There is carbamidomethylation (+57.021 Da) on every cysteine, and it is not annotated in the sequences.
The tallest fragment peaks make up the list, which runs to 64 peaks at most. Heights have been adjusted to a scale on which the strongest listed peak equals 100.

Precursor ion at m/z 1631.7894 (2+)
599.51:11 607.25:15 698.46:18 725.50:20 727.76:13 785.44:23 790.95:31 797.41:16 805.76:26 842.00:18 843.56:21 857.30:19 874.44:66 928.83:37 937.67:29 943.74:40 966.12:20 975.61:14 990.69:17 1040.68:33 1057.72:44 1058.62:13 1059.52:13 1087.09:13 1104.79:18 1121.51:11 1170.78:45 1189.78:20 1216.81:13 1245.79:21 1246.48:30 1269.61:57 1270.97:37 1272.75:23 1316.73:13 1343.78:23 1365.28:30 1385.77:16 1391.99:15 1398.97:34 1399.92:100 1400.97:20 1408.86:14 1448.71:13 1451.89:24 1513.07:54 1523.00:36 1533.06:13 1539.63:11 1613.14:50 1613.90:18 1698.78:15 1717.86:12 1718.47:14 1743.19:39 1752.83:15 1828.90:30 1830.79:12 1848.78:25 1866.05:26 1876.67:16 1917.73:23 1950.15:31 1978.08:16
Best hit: QYINGEWVESNSNETIEVINPATEEVIGK
Match confidence: high, 90%
Calculated mass: 3261.5677 Da
Error: -1.1 ppm
Cleavages seen: 8 of 28
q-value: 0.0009
Precursor neutral mass: 3261.564 Da
Peaks accounted for: 874.44: b7-NH3, 928.83: y17²⁺, 943.74: y9, 990.69: b8, 1057.72: y10, 1058.62: y10 isotope, 1170.78: y11, 1189.78: b10-NH3, 1269.61: y12, 1398.97: y13, 1613.14: y15

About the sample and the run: The biological material was derived from Staphylococcus aureus subsp. aureus str. Newman. The sample: strain: Newman; material: cells; medium: chemically defined medium without methionine; treatment: methionine addition after methionine deprivation; dose: 10 mM methionine. The peptides result from digestion with trypsin. Fragment masses are of low resolution, good to about 0.5 m/z.